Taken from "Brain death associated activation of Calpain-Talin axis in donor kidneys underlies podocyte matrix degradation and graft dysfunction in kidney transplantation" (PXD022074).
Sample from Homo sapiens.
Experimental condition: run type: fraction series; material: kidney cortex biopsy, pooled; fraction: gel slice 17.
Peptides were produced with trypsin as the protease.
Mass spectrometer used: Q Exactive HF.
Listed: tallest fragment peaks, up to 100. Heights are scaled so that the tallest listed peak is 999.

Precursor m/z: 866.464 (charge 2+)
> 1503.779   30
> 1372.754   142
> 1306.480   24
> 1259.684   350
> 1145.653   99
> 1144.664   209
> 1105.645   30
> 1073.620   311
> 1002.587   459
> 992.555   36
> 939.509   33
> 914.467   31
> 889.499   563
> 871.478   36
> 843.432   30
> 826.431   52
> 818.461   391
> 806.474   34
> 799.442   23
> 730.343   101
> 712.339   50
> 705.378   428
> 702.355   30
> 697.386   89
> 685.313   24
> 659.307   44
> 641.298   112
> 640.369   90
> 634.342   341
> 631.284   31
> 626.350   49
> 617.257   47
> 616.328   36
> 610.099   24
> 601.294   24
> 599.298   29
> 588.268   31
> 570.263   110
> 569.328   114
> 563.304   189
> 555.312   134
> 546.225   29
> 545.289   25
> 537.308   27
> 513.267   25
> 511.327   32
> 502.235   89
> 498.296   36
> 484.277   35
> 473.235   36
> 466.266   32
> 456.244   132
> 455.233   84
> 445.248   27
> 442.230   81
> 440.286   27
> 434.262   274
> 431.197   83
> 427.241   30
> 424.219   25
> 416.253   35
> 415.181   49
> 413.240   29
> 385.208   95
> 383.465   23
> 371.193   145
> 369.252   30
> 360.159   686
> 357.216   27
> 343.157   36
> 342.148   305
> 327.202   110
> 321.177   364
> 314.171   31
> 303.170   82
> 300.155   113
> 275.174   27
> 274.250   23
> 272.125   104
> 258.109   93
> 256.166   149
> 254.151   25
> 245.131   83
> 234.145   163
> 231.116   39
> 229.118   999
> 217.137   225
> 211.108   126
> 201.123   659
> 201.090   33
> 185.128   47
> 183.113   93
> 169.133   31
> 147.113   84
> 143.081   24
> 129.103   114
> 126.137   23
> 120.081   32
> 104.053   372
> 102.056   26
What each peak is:
102.056 a1
104.053 M immonium
129.103 y1-H2O
143.081 internal-AA
147.113 y1
185.128 internal-AL
201.123 a2
211.108 b2-H2O
217.137 internal-ML-CO
229.118 b2
231.116 internal-VM
234.145 y2
245.131 internal-ML
256.166 internal-AAL
258.109 internal-DAA
272.125 internal-AAE
300.155 internal-LDA
303.170 y3-H2O
314.171 internal-AEI
321.177 y3
327.202 internal-AALA
342.148 b3-H2O
360.159 b3
369.252 internal-ALAL
371.193 internal-LDAA
385.208 internal-LAAE
416.253 y4-H2O
431.197 internal-MLDA
434.262 y4
445.248 y9(2+)
455.233 b4-H2O
537.308 y11(2+)
545.289 y5-H2O
563.304 y5
570.263 b5-H2O
588.268 b5
616.328 y6-H2O
634.342 y6
641.298 b6-H2O
659.307 b6
705.378 y7
712.339 b7-H2O
730.343 b7
818.461 y8
843.432 b8
889.499 y9
914.467 b9
1002.587 y10
1073.620 y11
1144.664 y12
1259.684 y13
1372.754 y14
Best candidate: EVMLDAALALAAEISSK
Probability correct: 99%
Mods: none; Share of listed intensity explained: 82%; Backbone bonds with an ion: 15 of 16; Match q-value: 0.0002; Protein: Delta(3,5)-Delta(2,4)-dienoyl-CoA isomerase, mitochondrial (ECH1, Q13011); Residues: 251-267